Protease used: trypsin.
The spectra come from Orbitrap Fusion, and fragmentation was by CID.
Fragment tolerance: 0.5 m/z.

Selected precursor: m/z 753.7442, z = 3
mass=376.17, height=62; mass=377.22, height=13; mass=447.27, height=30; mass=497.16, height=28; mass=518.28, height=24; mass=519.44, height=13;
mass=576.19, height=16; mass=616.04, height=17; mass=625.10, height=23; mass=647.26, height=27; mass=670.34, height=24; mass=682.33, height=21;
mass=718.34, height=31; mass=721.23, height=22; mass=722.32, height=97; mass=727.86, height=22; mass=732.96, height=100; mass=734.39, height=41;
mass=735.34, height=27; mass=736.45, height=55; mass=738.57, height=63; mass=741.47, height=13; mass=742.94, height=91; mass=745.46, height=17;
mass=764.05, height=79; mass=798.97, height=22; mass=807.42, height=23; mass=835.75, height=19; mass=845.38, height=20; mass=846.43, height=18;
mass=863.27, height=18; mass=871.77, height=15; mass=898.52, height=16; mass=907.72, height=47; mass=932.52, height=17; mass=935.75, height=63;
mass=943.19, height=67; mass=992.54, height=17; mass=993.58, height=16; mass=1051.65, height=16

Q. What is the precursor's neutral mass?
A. Neutral mass: 2258.211 Da; formula: (m/z − 1.00728) × 3.

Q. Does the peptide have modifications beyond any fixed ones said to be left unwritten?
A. Yes. To report: a TMT 6/10/11-plex tag on the N-terminus, acetylation on K1 and a TMT 6/10/11-plex tag on K16.

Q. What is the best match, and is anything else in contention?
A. (+229.16)-K(+42.01)FNALFAQGNYSEAAK(+229.16), probability 99%

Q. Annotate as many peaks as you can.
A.
| m/z | ion |
|---|---|
| 376.17 | y1 |
| 377.22 | y1 isotope |
| 447.27 | y2 |
| 518.28 | y3 |
| 625.10 | b9++ or y10-H2O++ |
| 647.26 | y4 |
| 682.33 | b10++ |
| 734.39 | y5 |
| 845.38 | b5 |
| 871.77 | b13++ |
| 992.54 | b6 |